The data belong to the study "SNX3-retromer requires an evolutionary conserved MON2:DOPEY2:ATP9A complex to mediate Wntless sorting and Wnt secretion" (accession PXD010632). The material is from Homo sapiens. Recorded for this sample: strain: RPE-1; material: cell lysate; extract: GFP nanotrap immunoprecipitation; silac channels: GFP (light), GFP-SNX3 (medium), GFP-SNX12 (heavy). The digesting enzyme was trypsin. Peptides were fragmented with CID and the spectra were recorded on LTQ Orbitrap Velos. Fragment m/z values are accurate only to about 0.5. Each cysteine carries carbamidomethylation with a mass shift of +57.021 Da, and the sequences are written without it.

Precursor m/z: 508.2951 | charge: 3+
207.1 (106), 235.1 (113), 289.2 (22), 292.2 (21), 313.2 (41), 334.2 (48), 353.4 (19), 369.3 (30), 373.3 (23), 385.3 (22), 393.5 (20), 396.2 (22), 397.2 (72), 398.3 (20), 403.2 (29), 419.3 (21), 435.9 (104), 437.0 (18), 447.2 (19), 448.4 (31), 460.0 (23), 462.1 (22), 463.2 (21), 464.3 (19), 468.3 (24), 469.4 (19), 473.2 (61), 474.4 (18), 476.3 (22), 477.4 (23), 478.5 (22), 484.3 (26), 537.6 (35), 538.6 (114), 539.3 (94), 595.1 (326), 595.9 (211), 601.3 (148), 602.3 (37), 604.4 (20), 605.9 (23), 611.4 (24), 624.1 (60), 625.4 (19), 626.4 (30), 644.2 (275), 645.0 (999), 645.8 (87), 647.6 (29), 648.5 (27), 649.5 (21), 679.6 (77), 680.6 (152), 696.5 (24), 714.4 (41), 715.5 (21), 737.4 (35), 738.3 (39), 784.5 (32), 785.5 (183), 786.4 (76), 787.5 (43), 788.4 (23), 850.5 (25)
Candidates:
* YAVLYQPLFDK(+4)R(+6) (confidence 0.99)
Theoretical neutral mass: 1521.8589 Da
Error: +3.0 ppm
Bonds covered: 6 of 11
Protein: Nucleosome assembly protein 1-like 1 (NAP1L1, P55209)
Residues: 106-117
Taxon: Homo sapiens
Measured neutral mass: 1521.863 Da
Annotation:
207.1 106 a2
235.1 113 b2
289.2 22 ?
292.2 21 ?
313.2 41 y2
334.2 48 b3
353.4 19 ?
369.3 30 ?
373.3 23 ?
385.3 22 ?
393.5 20 ?
396.2 22 ?
397.2 72 ?
398.3 20 ?
403.2 29 ?
419.3 21 ?
435.9 104 ?
437.0 18 ?
447.2 19 b4
448.4 31 ?
460.0 23 ?
462.1 22 ?
463.2 21 ?
464.3 19 ?
468.3 24 ?
469.4 19 ?
473.2 61 ?
474.4 18 ?
476.3 22 ?
477.4 23 ?
478.5 22 ?
484.3 26 ?
537.6 35 ?
538.6 114 ?
539.3 94 y8++ or b9-H2O++
595.1 326 y9++
595.9 211 ?
601.3 148 ?
602.3 37 ?
604.4 20 ?
605.9 23 ?
611.4 24 ?
624.1 60 ?
625.4 19 ?
626.4 30 ?
644.2 275 ?
645.0 999 y10++
645.8 87 ?
647.6 29 ?
648.5 27 ?
649.5 21 ?
679.6 77 ?
680.6 152 y11++
696.5 24 ?
714.4 41 ?
715.5 21 ?
737.4 35 ?
738.3 39 b6
784.5 32 ?
785.5 183 y6
786.4 76 y6 M+1
787.5 43 ?
788.4 23 ?
850.5 25 ?